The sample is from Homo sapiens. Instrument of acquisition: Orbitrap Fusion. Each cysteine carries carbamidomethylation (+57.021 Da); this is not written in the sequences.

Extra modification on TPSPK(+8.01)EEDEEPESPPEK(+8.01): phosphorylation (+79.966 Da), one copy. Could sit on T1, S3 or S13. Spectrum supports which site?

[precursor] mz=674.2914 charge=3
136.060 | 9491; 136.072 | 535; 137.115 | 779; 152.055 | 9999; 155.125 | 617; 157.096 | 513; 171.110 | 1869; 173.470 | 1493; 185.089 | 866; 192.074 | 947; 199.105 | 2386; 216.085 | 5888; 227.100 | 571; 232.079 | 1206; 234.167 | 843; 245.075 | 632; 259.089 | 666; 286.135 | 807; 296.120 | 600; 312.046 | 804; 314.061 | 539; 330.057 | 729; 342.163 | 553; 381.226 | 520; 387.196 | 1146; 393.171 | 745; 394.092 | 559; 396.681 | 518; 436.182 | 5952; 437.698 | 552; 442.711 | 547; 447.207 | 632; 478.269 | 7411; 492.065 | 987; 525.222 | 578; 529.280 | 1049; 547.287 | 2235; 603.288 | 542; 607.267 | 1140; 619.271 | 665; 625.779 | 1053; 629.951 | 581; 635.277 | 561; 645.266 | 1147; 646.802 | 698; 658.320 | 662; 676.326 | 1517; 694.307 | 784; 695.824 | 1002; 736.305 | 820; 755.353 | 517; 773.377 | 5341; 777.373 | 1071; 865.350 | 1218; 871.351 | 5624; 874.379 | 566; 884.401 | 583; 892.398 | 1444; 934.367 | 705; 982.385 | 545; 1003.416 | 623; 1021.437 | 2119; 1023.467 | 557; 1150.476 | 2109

The peptide is TPSPK(+8.01)EEDEEPES(+79.97)PPEK(+8.01); the site is S13. The evidence from y7++ at 436.182, y7 at 871.351 and b9 at 1021.437 fits S13 and not S3. Checked against b2 at 199.105, y7++ at 436.182 and y7 at 871.351: S13 fits, no fit for T1.

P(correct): 0.99
Labelled peaks:
- y1-H2O, 137.115
- y1, 155.125
- int PS-CO, 157.096
- a2, 171.110
- int PS, 185.089
- b2, 199.105
- int EP, 227.100
- int PK(+8.01), 234.167
- int ED, 245.075
- int EE, 259.089
- b3, 286.135
- y7-H3PO4++, 387.196
- int PES(+79.97), 394.092
- y7++, 436.182
- b8-H2O++, 437.698
- y4, 478.269
- y5-H3PO4, 547.287
- int PK(+8.01)EED, 607.267
- y5, 645.266
- y6-H3PO4, 676.326
- int PK(+8.01)EEDE, 736.305
- y7-H3PO4, 773.377
- b7, 777.373
- y7, 871.351
- b8-H2O, 874.379
- b8, 892.398
- y8-H2O, 982.385
- b9-H2O, 1003.416
- b9, 1021.437
- b10, 1150.476